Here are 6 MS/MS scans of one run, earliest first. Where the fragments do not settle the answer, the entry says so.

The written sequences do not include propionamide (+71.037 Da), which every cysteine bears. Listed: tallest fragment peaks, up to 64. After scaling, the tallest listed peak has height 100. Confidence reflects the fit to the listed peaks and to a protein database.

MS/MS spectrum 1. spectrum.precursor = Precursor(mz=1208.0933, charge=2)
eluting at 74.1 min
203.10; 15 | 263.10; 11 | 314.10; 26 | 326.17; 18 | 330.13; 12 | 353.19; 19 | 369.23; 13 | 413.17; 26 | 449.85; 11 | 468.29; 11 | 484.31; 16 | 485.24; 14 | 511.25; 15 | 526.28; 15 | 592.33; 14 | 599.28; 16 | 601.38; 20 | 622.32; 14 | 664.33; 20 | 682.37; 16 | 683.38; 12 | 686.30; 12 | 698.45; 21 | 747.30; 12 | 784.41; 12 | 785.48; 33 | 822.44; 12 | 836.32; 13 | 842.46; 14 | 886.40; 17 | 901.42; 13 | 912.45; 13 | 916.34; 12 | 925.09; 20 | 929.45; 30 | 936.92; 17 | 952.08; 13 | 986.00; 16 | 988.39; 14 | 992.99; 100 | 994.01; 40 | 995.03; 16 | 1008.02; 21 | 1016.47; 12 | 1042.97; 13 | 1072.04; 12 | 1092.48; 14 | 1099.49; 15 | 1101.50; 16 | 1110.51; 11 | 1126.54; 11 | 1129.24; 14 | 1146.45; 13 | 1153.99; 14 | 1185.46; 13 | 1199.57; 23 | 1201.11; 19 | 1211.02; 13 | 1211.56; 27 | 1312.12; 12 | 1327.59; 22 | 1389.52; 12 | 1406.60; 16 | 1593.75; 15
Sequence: EDSVPTGAEENVVCESPVEIIK
ID confidence: probable, 90%
Calculated mass: 2414.1523 Da
Annotated peaks:
203.10; 15 "n/a" | 263.10; 11 "n/a" | 314.10; 26 "b3-H2O" | 326.17; 18 "n/a" | 330.13; 12 "AEE internal" | 353.19; 19 "n/a" | 369.23; 13 "n/a" | 413.17; 26 "b4-H2O" | 449.85; 11 "n/a" | 468.29; 11 "n/a" | 484.31; 16 "y4-H2O" | 485.24; 14 "n/a" | 511.25; 15 "n/a" | 526.28; 15 "n/a" | 592.33; 14 "n/a" | 599.28; 16 "n/a" | 601.38; 20 "y5" | 622.32; 14 "n/a" | 664.33; 20 "n/a" | 682.37; 16 "n/a" | 683.38; 12 "n/a" | 686.30; 12 "b7" | 698.45; 21 "y6" | 747.30; 12 "n/a" | 784.41; 12 "n/a" | 785.48; 33 "y7" | 822.44; 12 "n/a" | 836.32; 13 "n/a" | 842.46; 14 "n/a" | 886.40; 17 "n/a" | 901.42; 13 "n/a" | 912.45; 13 "n/a" | 916.34; 12 "n/a" | 925.09; 20 "n/a" | 929.45; 30 "n/a" | 936.92; 17 "n/a" | 952.08; 13 "n/a" | 986.00; 16 "n/a" | 988.39; 14 "n/a" | 992.99; 100 "y18++" | 994.01; 40 "n/a" | 995.03; 16 "n/a" | 1008.02; 21 "n/a" | 1016.47; 12 "n/a" | 1042.97; 13 "n/a" | 1072.04; 12 "n/a" | 1092.48; 14 "n/a" | 1099.49; 15 "n/a" | 1101.50; 16 "n/a" | 1110.51; 11 "n/a" | 1126.54; 11 "n/a" | 1129.24; 14 "n/a" | 1146.45; 13 "n/a" | 1153.99; 14 "n/a" | 1185.46; 13 "n/a" | 1199.57; 23 "parent-NH3++" | 1201.11; 19 "n/a" | 1211.02; 13 "n/a" | 1211.56; 27 "n/a" | 1312.12; 12 "n/a" | 1327.59; 22 "b13" | 1389.52; 12 "n/a" | 1406.60; 16 "n/a" | 1593.75; 15 "n/a"

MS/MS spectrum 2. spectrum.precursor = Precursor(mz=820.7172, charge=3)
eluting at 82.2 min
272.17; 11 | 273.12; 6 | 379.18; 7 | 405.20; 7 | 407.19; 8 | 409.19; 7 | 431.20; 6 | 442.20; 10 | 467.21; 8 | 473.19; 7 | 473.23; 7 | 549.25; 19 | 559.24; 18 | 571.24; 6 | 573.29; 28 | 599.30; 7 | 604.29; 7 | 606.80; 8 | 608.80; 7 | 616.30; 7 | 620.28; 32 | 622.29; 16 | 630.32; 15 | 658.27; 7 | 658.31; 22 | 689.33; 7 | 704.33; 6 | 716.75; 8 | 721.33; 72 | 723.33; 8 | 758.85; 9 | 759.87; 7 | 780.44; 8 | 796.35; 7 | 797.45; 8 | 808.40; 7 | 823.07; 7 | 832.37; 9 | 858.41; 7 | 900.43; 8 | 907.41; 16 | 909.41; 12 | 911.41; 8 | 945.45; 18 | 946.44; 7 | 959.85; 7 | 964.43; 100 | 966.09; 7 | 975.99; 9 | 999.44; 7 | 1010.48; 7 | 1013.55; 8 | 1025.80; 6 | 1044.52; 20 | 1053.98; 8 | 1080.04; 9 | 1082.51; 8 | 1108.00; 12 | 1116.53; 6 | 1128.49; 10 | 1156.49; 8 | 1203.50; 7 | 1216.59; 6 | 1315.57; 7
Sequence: LVSSPCCIVTSTYGWTANMER
ID confidence: secure, 99%
Calculated mass: 2459.1283 Da
Annotated peaks:
272.17; 11 "n/a" | 273.12; 6 "n/a" | 379.18; 7 "n/a" | 405.20; 7 "n/a" | 407.19; 8 "n/a" | 409.19; 7 "n/a" | 431.20; 6 "n/a" | 442.20; 10 "n/a" | 467.21; 8 "n/a" | 473.19; 7 "n/a" | 473.23; 7 "n/a" | 549.25; 19 "y4" | 559.24; 18 "PCCI internal" | 571.24; 6 "n/a" | 573.29; 28 "n/a" | 599.30; 7 "n/a" | 604.29; 7 "n/a" | 606.80; 8 "n/a" | 608.80; 7 "n/a" | 616.30; 7 "n/a" | 620.28; 32 "y5" | 622.29; 16 "n/a" | 630.32; 15 "n/a" | 658.27; 7 "n/a" | 658.31; 22 "b6" | 689.33; 7 "n/a" | 704.33; 6 "n/a" | 716.75; 8 "n/a" | 721.33; 72 "y6" | 723.33; 8 "n/a" | 758.85; 9 "n/a" | 759.87; 7 "n/a" | 780.44; 8 "n/a" | 796.35; 7 "n/a" | 797.45; 8 "n/a" | 808.40; 7 "n/a" | 823.07; 7 "n/a" | 832.37; 9 "b7" | 858.41; 7 "n/a" | 900.43; 8 "n/a" | 907.41; 16 "y7" | 909.41; 12 "n/a" | 911.41; 8 "n/a" | 945.45; 18 "b8" | 946.44; 7 "n/a" | 959.85; 7 "n/a" | 964.43; 100 "y8" | 966.09; 7 "n/a" | 975.99; 9 "n/a" | 999.44; 7 "n/a" | 1010.48; 7 "n/a" | 1013.55; 8 "n/a" | 1025.80; 6 "n/a" | 1044.52; 20 "b9" | 1053.98; 8 "n/a" | 1080.04; 9 "n/a" | 1082.51; 8 "n/a" | 1108.00; 12 "n/a" | 1116.53; 6 "n/a" | 1128.49; 10 "n/a" | 1156.49; 8 "n/a" | 1203.50; 7 "n/a" | 1216.59; 6 "n/a" | 1315.57; 7 "y11"

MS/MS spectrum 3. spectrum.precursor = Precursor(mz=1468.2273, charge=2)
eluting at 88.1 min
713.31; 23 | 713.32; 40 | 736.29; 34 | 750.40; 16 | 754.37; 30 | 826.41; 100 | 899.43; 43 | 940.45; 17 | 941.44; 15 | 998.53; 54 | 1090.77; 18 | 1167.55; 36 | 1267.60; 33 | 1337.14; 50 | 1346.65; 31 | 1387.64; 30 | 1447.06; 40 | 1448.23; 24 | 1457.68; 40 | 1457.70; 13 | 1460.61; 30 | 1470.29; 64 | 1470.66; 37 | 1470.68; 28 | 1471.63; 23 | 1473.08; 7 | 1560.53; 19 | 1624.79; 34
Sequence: [Gln->pyro-Glu]-QQPTQFINPETPGYVGFANLPNQVHR
ID confidence: uncertain, 60%
Annotated peaks:
713.31; 23 "n/a" | 713.32; 40 "b6" | 736.29; 34 "n/a" | 750.40; 16 "y6" | 754.37; 30 "n/a" | 826.41; 100 "b7" | 899.43; 43 "n/a" | 940.45; 17 "b8" | 941.44; 15 "n/a" | 998.53; 54 "n/a" | 1090.77; 18 "n/a" | 1167.55; 36 "n/a" | 1267.60; 33 "b11" | 1337.14; 50 "n/a" | 1346.65; 31 "b12-H2O" | 1387.64; 30 "n/a" | 1447.06; 40 "n/a" | 1448.23; 24 "n/a" | 1457.68; 40 "n/a" | 1457.70; 13 "n/a" | 1460.61; 30 "n/a" | 1470.29; 64 "n/a" | 1470.66; 37 "n/a" | 1470.68; 28 "n/a" | 1471.63; 23 "n/a" | 1473.08; 7 "n/a" | 1560.53; 19 "n/a" | 1624.79; 34 "n/a"

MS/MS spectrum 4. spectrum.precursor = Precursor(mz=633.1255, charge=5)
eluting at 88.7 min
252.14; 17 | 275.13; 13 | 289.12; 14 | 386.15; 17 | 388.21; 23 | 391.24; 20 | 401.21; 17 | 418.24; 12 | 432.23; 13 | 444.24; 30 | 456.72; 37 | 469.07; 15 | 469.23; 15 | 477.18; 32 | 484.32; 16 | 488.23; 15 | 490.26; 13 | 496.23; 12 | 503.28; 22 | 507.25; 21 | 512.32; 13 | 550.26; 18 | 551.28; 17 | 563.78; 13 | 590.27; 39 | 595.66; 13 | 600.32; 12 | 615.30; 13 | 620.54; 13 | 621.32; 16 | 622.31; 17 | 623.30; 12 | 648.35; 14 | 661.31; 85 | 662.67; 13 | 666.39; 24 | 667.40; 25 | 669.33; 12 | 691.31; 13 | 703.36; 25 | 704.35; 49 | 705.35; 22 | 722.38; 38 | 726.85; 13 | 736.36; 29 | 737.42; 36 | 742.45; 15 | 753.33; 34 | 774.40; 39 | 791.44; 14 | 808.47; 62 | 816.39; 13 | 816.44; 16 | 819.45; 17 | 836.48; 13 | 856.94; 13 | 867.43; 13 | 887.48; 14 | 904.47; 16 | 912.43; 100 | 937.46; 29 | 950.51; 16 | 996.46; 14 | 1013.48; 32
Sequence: ALSDHHIYLEGTLLKPNM[Oxidation]VTPGHACTQK
ID confidence: probable, 90%
Calculated mass: 3160.5798 Da
Annotated peaks:
252.14; 17 "n/a" | 275.13; 13 "n/a" | 289.12; 14 "n/a" | 386.15; 17 "n/a" | 388.21; 23 "n/a" | 391.24; 20 "n/a" | 401.21; 17 "LEGT internal" | 418.24; 12 "n/a" | 432.23; 13 "n/a" | 444.24; 30 "n/a" | 456.72; 37 "y8++" | 469.07; 15 "n/a" | 469.23; 15 "b8++" | 477.18; 32 "SDHH internal" | 484.32; 16 "n/a" | 488.23; 15 "n/a" | 490.26; 13 "n/a" | 496.23; 12 "n/a" | 503.28; 22 "n/a" | 507.25; 21 "y9++" | 512.32; 13 "n/a" | 550.26; 18 "y4" | 551.28; 17 "n/a" | 563.78; 13 "n/a" | 590.27; 39 "n/a" | 595.66; 13 "n/a" | 600.32; 12 "n/a" | 615.30; 13 "n/a" | 620.54; 13 "n/a" | 621.32; 16 "n/a" | 622.31; 17 "n/a" | 623.30; 12 "n/a" | 648.35; 14 "n/a" | 661.31; 85 "b6" | 662.67; 13 "n/a" | 666.39; 24 "n/a" | 667.40; 25 "n/a" | 669.33; 12 "b12++" | 691.31; 13 "n/a" | 703.36; 25 "n/a" | 704.35; 49 "n/a" | 705.35; 22 "n/a" | 722.38; 38 "n/a" | 726.85; 13 "y13-H2O++" | 736.36; 29 "n/a" | 737.42; 36 "n/a" | 742.45; 15 "n/a" | 753.33; 34 "n/a" | 774.40; 39 "b7" | 791.44; 14 "n/a" | 808.47; 62 "n/a" | 816.39; 13 "n/a" | 816.44; 16 "n/a" | 819.45; 17 "n/a" | 836.48; 13 "n/a" | 856.94; 13 "n/a" | 867.43; 13 "n/a" | 887.48; 14 "n/a" | 904.47; 16 "y16-NH3++" | 912.43; 100 "y8" | 937.46; 29 "b8" | 950.51; 16 "n/a" | 996.46; 14 "y9-NH3" | 1013.48; 32 "y9"

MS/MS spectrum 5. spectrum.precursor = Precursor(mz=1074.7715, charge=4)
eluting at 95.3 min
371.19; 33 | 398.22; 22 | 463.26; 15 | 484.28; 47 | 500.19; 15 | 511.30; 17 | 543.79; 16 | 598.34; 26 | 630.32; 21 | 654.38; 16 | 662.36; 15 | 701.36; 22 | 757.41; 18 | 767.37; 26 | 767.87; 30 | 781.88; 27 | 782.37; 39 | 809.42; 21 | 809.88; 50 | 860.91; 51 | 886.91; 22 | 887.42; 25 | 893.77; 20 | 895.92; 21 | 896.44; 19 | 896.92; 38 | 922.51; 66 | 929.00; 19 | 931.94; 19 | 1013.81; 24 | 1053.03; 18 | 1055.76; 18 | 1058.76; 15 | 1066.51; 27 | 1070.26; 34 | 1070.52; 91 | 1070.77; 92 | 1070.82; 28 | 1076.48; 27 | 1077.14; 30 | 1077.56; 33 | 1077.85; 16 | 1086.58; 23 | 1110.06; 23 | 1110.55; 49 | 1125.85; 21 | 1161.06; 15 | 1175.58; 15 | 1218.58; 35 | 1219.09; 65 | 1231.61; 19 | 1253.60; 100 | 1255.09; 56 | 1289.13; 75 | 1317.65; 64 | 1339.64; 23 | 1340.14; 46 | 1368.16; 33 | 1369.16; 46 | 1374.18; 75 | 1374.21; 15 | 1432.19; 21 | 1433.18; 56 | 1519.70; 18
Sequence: IHFISPNIYCCGAGTAADTDM[Oxidation]TTQLISSNLELHSLSTGR
ID confidence: probable, 90%
Calculated mass: 4295.0297 Da
Annotated peaks:
371.19; 33 "n/a" | 398.22; 22 "b3" | 463.26; 15 "n/a" | 484.28; 47 "n/a" | 500.19; 15 "n/a" | 511.30; 17 "b4" | 543.79; 16 "n/a" | 598.34; 26 "b5" | 630.32; 21 "b10++" | 654.38; 16 "n/a" | 662.36; 15 "n/a" | 701.36; 22 "n/a" | 757.41; 18 "y7" | 767.37; 26 "n/a" | 767.87; 30 "n/a" | 781.88; 27 "n/a" | 782.37; 39 "n/a" | 809.42; 21 "b7" | 809.88; 50 "b14++" | 860.91; 51 "n/a" | 886.91; 22 "b16-H2O++" | 887.42; 25 "n/a" | 893.77; 20 "n/a" | 895.92; 21 "b16++" | 896.44; 19 "n/a" | 896.92; 38 "n/a" | 922.51; 66 "b8" | 929.00; 19 "n/a" | 931.94; 19 "n/a" | 1013.81; 24 "n/a" | 1053.03; 18 "n/a" | 1055.76; 18 "n/a" | 1058.76; 15 "parent-CH4SO++++" | 1066.51; 27 "n/a" | 1070.26; 34 "parent-H2O++++" | 1070.52; 91 "parent-NH3++++" | 1070.77; 92 "parent-NH3++++ 13C" | 1070.82; 28 "n/a" | 1076.48; 27 "n/a" | 1077.14; 30 "n/a" | 1077.56; 33 "n/a" | 1077.85; 16 "n/a" | 1086.58; 23 "n/a" | 1110.06; 23 "y20++" | 1110.55; 49 "n/a" | 1125.85; 21 "n/a" | 1161.06; 15 "n/a" | 1175.58; 15 "n/a" | 1218.58; 35 "n/a" | 1219.09; 65 "n/a" | 1231.61; 19 "n/a" | 1253.60; 100 "y23++" | 1255.09; 56 "n/a" | 1289.13; 75 "y24++" | 1317.65; 64 "n/a" | 1339.64; 23 "y25++" | 1340.14; 46 "y25++ 13C" | 1368.16; 33 "y26++" | 1369.16; 46 "n/a" | 1374.18; 75 "n/a" | 1374.21; 15 "n/a" | 1432.19; 21 "y28++" | 1433.18; 56 "n/a" | 1519.70; 18 "n/a"

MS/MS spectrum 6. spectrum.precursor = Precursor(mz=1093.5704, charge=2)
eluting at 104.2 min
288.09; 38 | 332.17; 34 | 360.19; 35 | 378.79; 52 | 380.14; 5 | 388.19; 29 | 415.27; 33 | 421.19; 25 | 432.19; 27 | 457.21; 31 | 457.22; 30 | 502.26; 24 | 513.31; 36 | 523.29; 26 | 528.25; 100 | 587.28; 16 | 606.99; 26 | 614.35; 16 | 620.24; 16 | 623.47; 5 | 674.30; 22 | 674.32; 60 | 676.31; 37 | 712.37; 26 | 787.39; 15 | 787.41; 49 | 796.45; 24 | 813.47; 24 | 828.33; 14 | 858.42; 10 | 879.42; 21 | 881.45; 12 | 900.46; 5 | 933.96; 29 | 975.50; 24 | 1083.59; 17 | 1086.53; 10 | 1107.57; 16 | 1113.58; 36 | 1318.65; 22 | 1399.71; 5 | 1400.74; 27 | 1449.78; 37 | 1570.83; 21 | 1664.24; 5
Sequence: [Acetyl]-MITSAAGIISLLDEDEPQLK
ID confidence: probable, 90%
Calculated mass: 2185.1188 Da
Annotated peaks:
288.09; 38 "n/a" | 332.17; 34 "n/a" | 360.19; 35 "a3" | 378.79; 52 "n/a" | 380.14; 5 "n/a" | 388.19; 29 "b3" | 415.27; 33 "n/a" | 421.19; 25 "n/a" | 432.19; 27 "n/a" | 457.21; 31 "b4-H2O" | 457.22; 30 "n/a" | 502.26; 24 "n/a" | 513.31; 36 "n/a" | 523.29; 26 "n/a" | 528.25; 100 "b5-H2O" | 587.28; 16 "n/a" | 606.99; 26 "n/a" | 614.35; 16 "y5" | 620.24; 16 "n/a" | 623.47; 5 "n/a" | 674.30; 22 "n/a" | 674.32; 60 "b7" | 676.31; 37 "n/a" | 712.37; 26 "n/a" | 787.39; 15 "n/a" | 787.41; 49 "b8" | 796.45; 24 "n/a" | 813.47; 24 "n/a" | 828.33; 14 "n/a" | 858.42; 10 "y7" | 879.42; 21 "n/a" | 881.45; 12 "n/a" | 900.46; 5 "n/a" | 933.96; 29 "n/a" | 975.50; 24 "n/a" | 1083.59; 17 "n/a" | 1086.53; 10 "y9" | 1107.57; 16 "n/a" | 1113.58; 36 "n/a" | 1318.65; 22 "n/a" | 1399.71; 5 "y12" | 1400.74; 27 "n/a" | 1449.78; 37 "n/a" | 1570.83; 21 "n/a" | 1664.24; 5 "n/a"

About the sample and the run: The biological material was derived from Homo sapiens. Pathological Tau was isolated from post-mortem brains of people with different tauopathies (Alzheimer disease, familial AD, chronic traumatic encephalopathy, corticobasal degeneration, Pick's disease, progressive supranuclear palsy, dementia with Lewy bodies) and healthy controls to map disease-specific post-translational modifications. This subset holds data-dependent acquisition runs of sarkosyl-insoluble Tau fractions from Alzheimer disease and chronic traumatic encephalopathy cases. Experimental condition: material: cerebral cortex; clinical group: Alzheimer disease; extract: sarkosyl-insoluble fraction. Digested with trypsin. Mass spectrometer used: timsTOF Pro.